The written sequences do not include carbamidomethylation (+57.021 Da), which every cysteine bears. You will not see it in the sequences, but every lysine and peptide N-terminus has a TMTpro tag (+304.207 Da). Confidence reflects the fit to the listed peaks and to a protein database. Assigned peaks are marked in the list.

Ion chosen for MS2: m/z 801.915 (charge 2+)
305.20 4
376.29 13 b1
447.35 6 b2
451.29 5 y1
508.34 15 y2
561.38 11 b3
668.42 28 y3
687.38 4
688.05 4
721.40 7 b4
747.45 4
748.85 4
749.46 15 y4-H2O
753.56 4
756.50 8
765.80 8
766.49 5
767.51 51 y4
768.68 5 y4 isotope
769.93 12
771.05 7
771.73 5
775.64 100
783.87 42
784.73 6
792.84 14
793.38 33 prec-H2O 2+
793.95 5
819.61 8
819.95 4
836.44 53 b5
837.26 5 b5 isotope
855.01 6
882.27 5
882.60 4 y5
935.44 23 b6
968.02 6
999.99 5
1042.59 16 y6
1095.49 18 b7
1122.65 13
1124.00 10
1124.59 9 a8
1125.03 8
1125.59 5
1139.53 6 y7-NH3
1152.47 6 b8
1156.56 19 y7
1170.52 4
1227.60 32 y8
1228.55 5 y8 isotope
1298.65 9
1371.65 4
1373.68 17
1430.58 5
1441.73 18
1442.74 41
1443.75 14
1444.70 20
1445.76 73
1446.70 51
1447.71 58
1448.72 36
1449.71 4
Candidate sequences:
- AANCDVCGK, probability 0.99
Formula: C53[13C]14H113N15[15N]4O21S2
Share of listed intensity explained: 37%
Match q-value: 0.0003
Protein: Large ribosomal subunit protein bL28 (rpmB, A0A291QH45)
Location: 2-10
Protein's organism: Streptomyces formicae
Residues the ladder does not order: none

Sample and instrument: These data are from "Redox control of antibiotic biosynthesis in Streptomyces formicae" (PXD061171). The analysed material came from Streptomyces formicae. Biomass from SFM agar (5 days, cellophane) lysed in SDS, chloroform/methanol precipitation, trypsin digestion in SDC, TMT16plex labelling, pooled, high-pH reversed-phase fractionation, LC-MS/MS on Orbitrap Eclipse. Recorded for this sample: material: whole-cell biomass; medium: SFM agar; time: 5 days growth. Digestion: trypsin. Spectra were recorded on Orbitrap Eclipse using CID fragmentation. Fragments were measured at unit resolution, so match them within 0.5 m/z.